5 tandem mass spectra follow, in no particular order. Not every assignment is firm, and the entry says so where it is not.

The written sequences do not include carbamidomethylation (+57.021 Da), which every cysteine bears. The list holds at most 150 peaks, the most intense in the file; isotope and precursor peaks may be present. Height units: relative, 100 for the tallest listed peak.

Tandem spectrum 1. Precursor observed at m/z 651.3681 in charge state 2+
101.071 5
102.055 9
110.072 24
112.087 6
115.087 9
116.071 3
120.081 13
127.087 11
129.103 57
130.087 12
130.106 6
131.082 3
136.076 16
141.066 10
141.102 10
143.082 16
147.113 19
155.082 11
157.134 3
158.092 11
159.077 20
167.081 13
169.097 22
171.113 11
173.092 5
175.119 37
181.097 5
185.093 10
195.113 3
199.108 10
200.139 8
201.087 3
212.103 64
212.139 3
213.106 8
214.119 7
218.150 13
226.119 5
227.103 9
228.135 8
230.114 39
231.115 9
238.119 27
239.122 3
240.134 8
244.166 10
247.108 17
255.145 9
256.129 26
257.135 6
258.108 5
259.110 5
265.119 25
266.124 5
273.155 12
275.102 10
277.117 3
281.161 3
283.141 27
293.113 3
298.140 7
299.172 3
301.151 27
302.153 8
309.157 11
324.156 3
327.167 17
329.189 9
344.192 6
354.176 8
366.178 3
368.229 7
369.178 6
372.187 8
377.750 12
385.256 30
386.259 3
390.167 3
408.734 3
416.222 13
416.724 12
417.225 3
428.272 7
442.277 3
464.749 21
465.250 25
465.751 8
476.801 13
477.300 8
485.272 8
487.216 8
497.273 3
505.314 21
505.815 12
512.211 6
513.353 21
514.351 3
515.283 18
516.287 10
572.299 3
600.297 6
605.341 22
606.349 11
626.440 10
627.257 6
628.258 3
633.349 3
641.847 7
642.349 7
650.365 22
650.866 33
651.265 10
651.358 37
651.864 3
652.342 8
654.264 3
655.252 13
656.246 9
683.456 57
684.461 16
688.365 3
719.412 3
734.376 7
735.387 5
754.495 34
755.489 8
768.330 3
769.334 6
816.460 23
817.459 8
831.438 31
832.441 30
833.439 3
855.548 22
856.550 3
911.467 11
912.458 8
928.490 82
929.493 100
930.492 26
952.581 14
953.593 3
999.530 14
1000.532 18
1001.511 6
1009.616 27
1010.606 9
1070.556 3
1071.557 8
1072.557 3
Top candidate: EYGPTAGIKPLR
Estimated confidence: confident
Modifications: none
Molecular formula: C59H96N16O17
Species: Neurospora crassa
Residues the ladder does not order: E1-Y2, P10-L11
Ion assignments: a1 (102.055) | imm R-NH3 (112.087) | imm Y (136.076) | y1-NH3 (158.092) | y1 (175.119) | internal TAG-H2O (212.103) | internal TAG-H2O 13C (213.106) | internal TAG (230.114) | internal TAG 13C (231.115) | internal GPT-H2O (238.119) | internal GPT-H2O 13C (239.122) | internal GPT (256.129) | internal GPT 13C (257.135) | a2 (265.119) | a2 13C (266.124) | b2-H2O (275.102) | b2 (293.113) | internal GPTA (327.167) | y3-NH3 (368.229) | y7^2+ (377.750) | y3 (385.256) | y3 13C (386.259) | y8^2+ (428.272) | y9^2+ (476.801) | y9^2+ 13C (477.300) | y10^2+ (505.314) | y10^2+ 13C (505.815) | y4 (513.353) | y5 (626.440) | y6 (683.456) | y6 13C (684.461) | y7 (754.495) | y8 (855.548) | y8 13C (856.550) | y10 (1009.616)

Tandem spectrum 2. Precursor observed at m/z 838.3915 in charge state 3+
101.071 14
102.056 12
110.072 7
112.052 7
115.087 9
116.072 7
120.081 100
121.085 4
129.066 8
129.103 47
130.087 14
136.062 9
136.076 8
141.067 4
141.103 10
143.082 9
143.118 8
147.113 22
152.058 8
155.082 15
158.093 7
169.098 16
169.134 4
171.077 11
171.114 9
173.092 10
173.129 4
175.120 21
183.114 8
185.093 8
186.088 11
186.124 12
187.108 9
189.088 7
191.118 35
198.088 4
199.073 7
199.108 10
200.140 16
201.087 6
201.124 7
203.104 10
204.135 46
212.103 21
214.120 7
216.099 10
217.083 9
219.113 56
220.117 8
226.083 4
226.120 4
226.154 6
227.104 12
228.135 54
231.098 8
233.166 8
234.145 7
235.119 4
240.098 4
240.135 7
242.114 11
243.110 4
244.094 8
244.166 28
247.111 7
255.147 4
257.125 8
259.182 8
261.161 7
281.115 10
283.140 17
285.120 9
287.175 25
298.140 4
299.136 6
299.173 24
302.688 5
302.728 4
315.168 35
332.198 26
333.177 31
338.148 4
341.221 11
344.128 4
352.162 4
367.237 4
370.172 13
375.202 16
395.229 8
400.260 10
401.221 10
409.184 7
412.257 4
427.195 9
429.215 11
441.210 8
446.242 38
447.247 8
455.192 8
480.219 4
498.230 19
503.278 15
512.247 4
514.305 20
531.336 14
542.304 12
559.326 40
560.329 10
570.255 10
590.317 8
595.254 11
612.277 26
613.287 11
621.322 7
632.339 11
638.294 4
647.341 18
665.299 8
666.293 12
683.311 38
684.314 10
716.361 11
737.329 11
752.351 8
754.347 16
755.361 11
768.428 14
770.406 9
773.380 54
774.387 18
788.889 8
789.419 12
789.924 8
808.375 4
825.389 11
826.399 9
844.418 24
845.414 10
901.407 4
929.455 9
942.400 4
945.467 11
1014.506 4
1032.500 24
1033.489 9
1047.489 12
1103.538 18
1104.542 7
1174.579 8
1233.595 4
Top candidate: AFLNLPGGASGANAAASTAGS[Phospho]GSGIEGK
Estimated confidence: confident
Modifications: phosphorylation on S21
Molecular formula: C102H166N31O41P
Species: Neurospora crassa
Residues the ladder does not order: A1-F2, P6-T18, A19-S21, G24-I25
Ion assignments: internal GA-CO (101.071) | imm E (102.056) | internal AA-CO (115.087) | imm F (120.081) | imm F 13C (121.085) | internal GA (129.066) | y1-H2O (129.103) | y1-NH3 (130.087) | internal AA (143.082) | internal GI-CO (143.118) | y1 (147.113) | internal PG (155.082) | internal AN-CO (158.093) | internal ST-H2O (171.077) | internal GI (171.114) | internal TA (173.092) | internal AN (186.088) | y2-H2O (186.124) | y2-NH3 (187.108) | internal ST (189.088) | a2 (191.118) | internal GAS-H2O (198.088) | internal LN-CO (200.140) | y2 (204.135) | internal PGG (212.103) | internal AAA (214.120) | internal GAS (216.099) | b2 (219.113) | b2 13C (220.117) | internal LN (228.135) | internal FL-CO (233.166) | internal GAN (243.110) | internal ANA (257.125) | internal FL (261.161) | internal PGGA (283.140) | y3-H2O (315.168) | b3 (332.198) | y3 (333.177) | internal LNL (341.221) | internal PGGAS (370.172) | internal FLN (375.202) | internal PGGASG (427.195) | b4-NH3 (429.215) | b4 (446.242) | b4 13C (447.247) | y5 (503.278) | b5-NH3 (542.304) | b5 (559.326) | b5 13C (560.329) | y6 (590.317) | y7 (647.341) | y8-H3PO4 (716.361) | y9-H3PO4 (773.380) | y9-H3PO4 13C (774.387) | y10-H3PO4 (844.418) | y10-H3PO4 13C (845.414) | y10 (942.400) | y11-H3PO4 (945.467) | y12-H3PO4 (1032.500) | y13-H3PO4 (1103.538) | y13-H3PO4 13C (1104.542) | y14-H3PO4 (1174.579)

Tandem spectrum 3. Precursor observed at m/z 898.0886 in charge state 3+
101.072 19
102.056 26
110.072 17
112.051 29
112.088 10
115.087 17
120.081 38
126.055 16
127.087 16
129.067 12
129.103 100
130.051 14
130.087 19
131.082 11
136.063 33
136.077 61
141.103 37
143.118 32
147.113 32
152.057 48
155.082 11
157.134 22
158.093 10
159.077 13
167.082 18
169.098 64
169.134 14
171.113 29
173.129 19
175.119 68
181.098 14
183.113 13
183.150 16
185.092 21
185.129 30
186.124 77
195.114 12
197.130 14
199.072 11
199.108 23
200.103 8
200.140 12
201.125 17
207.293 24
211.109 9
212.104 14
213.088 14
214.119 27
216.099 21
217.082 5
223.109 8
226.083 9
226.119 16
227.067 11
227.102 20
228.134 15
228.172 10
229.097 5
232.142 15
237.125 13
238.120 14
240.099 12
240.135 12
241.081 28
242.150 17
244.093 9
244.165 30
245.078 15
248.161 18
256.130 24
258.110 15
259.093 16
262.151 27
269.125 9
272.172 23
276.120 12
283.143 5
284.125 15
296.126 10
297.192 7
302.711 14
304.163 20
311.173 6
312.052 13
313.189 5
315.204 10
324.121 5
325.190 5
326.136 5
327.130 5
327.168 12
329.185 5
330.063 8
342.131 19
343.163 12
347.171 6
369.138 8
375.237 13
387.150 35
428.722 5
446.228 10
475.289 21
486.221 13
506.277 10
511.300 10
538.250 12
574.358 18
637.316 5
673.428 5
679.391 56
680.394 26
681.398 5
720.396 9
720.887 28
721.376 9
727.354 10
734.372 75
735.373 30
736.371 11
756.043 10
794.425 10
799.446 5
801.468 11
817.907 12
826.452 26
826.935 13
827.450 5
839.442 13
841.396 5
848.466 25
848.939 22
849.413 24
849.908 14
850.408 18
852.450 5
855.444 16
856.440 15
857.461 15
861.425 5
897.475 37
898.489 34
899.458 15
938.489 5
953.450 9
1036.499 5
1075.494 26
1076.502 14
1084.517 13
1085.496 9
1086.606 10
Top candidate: VKS[Phospho]TATGS[Phospho]GVAGTNNTDGLQVVNLTK
Estimated confidence: unlikely
Lower-ranked matches: VKS[Phospho]T[Phospho]ATGSGVAGTNNTDGLQVVNLTK, unlikely; VKS[Phospho]TAT[Phospho]GSGVAGTNNTDGLQVVNLTK, unlikely; VKST[Phospho]ATGS[Phospho]GVAGTNNTDGLQVVNLTK, unlikely
Ion assignments for the first candidate: imm Q (101.072) | y1-H2O (129.103) | y1-NH3 (130.087) | y1 (147.113) | b2 (228.172) | b4-NH3^2+ (240.099) | y2 (248.161) | b3-H3PO4 (297.192) | b6-NH3^2+ (326.136) | y4 (475.289) | y5 (574.358) | y6 (673.428) | y10 (1086.606)

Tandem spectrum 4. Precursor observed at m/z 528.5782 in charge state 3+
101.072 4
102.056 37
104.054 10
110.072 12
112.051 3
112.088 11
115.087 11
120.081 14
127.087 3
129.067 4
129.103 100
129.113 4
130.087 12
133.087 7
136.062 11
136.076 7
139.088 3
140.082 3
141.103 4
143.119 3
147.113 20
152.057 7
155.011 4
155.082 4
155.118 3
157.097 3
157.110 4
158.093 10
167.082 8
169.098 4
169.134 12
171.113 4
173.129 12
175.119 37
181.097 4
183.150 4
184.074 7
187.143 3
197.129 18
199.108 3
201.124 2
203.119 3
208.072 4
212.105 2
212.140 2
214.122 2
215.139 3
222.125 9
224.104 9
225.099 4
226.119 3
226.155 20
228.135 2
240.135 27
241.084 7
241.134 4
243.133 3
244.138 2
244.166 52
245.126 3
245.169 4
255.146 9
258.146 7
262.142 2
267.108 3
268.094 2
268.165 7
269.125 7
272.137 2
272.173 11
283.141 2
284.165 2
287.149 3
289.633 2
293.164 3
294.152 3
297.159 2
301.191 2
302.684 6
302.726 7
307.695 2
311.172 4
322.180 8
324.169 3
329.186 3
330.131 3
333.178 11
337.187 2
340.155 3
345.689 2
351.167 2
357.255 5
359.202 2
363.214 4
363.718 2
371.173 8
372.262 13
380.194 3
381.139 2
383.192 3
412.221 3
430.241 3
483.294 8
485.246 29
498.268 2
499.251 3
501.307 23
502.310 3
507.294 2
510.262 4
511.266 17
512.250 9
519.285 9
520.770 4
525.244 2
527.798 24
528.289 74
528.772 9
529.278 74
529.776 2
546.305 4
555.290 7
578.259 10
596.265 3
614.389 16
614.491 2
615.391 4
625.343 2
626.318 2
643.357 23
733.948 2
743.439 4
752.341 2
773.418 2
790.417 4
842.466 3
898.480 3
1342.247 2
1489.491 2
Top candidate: EKAT[Phospho]SDEEIEKPK
Estimated confidence: possible
Lower-ranked matches: EKATS[Phospho]DEEIEKPK, possible
Species: Neurospora crassa
Ion assignments for the first candidate: a1 (102.056) | y1-H2O (129.103) | y1-NH3 (130.087) | y1 (147.113) | y2-H2O (226.155) | b2-H2O (240.135) | y2 (244.166) | y2 13C (245.169) | b2 (258.146) | a3 (301.191) | y5^2+ (307.695) | b3-H2O (311.172) | b3 (329.186) | y6-H2O^2+ (363.214) | y6-H2O^2+ 13C (363.718) | y3 (372.262) | b4-H3PO4 (412.221) | y4-H2O (483.294) | y8-H2O^2+ (485.246) | b5-H3PO4 (499.251) | y4 (501.307) | y4 13C (502.310) | y5 (614.389) | y5 13C (615.391) | y6 (743.439)

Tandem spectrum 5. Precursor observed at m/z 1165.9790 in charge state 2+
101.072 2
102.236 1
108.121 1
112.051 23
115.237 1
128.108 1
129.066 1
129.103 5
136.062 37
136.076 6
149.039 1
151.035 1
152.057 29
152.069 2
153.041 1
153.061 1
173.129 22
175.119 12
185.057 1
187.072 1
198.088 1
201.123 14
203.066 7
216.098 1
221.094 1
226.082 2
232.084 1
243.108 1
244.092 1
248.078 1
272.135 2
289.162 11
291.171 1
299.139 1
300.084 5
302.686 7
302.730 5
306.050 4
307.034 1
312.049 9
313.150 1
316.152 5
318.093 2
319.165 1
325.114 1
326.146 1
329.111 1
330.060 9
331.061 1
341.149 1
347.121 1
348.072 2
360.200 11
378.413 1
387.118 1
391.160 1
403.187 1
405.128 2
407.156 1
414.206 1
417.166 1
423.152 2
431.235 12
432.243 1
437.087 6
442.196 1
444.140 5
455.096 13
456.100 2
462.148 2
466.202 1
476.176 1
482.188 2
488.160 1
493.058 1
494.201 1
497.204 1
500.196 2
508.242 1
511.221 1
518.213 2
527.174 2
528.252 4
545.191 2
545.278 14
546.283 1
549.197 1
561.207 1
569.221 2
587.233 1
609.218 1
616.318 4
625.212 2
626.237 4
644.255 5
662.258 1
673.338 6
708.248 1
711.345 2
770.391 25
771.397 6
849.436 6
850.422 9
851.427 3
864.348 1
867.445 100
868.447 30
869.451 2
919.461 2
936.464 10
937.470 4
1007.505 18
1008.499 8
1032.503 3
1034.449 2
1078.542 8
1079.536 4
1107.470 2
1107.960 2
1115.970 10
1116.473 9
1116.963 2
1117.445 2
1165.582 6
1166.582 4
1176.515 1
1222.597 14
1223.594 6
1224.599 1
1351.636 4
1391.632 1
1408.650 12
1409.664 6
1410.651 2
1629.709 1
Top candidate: TVDSDSGYGEGSAAS[Phospho]PPGANAANR
Estimated confidence: confident
Modifications: phosphorylation on S15
Molecular formula: C90H140N29O42P
Species: Neurospora crassa
Residues the ladder does not order: T1-V2, S6-G7, Y8-S12
Ion assignments: internal GA-CO (101.072) | internal GA (129.066) | imm Y (136.076) | a2 (173.129) | y1 (175.119) | internal DS-H2O (185.057) | internal GE (187.072) | internal GSA-H2O (198.088) | b2 (201.123) | internal DS (203.066) | internal GSA (216.098) | internal GY (221.094) | internal GEG-H2O (226.082) | internal GAN (243.108) | internal GEG (244.092) | y2-NH3 (272.135) | y2 (289.162) | internal DSD-H2O (300.084) | b3 (316.152) | internal DSD (318.093) | internal SDSG (347.121) | y3 (360.200) | b4 (403.187) | internal DSDS (405.128) | internal GYGE (407.156) | y4-NH3 (414.206) | internal DSGY (423.152) | y4 (431.235) | b5-H2O (500.196) | b5 (518.213) | y5-NH3 (528.252) | y5 (545.278) | y5 13C (546.283) | b6-H2O (587.233) | y6 (616.318) | b7-H2O (644.255) | b7 (662.258) | y7 (673.338) | y8 (770.391) | y8 13C (771.397) | y9-NH3 (850.422) | y9-NH3 13C (851.427) | b9-H2O (864.348) | y9 (867.445) | y9 13C (868.447) | y9 13C2 (869.451) | y10-H3PO4 (936.464) | y10-H3PO4 13C (937.470) | y11-H3PO4 (1007.505) | y10 (1034.449) | y12-H3PO4 (1078.542) | y12-H3PO4 13C (1079.536) | y12 (1176.515) | y14-H3PO4 (1222.597) | y14-H3PO4 13C (1223.594) | y14-H3PO4 13C2 (1224.599) | y15-H3PO4 (1351.636) | y16-H3PO4 (1408.650) | y16-H3PO4 13C (1409.664)

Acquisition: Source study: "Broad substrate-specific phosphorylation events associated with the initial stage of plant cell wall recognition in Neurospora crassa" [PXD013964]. The origin of the sample is Neurospora crassa. Proteolysis was carried out with trypsin. MS used: Q Exactive.